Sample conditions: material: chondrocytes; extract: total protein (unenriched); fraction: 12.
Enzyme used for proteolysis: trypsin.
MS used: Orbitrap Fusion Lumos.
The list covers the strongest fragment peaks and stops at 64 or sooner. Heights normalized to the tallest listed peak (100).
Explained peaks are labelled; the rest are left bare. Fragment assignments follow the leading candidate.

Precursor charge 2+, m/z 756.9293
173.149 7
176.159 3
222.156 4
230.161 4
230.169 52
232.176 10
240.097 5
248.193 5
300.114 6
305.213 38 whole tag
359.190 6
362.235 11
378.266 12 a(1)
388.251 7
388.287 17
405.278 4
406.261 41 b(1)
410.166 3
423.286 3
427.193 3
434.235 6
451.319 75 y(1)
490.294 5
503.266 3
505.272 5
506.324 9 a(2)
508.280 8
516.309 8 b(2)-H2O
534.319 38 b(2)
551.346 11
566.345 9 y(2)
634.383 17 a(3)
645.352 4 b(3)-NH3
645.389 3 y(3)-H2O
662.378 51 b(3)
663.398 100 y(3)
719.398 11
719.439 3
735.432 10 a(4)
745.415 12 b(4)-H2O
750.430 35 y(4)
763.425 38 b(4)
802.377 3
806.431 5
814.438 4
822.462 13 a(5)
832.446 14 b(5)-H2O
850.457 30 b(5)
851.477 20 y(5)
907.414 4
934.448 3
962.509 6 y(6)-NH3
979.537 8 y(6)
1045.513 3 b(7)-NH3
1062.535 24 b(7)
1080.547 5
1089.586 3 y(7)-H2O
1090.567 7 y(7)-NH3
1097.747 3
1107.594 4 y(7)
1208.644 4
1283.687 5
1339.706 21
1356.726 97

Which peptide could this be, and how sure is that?
[+304.2071]-TQQTSPDK[+304.2071], almost certain, 99%

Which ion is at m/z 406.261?
Ion b(1) is the peak at m/z 406.261: the first residue (T), charge 1+.

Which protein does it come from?
N-alpha-acetyltransferase 15, NatA auxiliary subunit (Naa15, Q80UM3), residues 177 to 184.

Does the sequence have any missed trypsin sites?
Zero missed sites.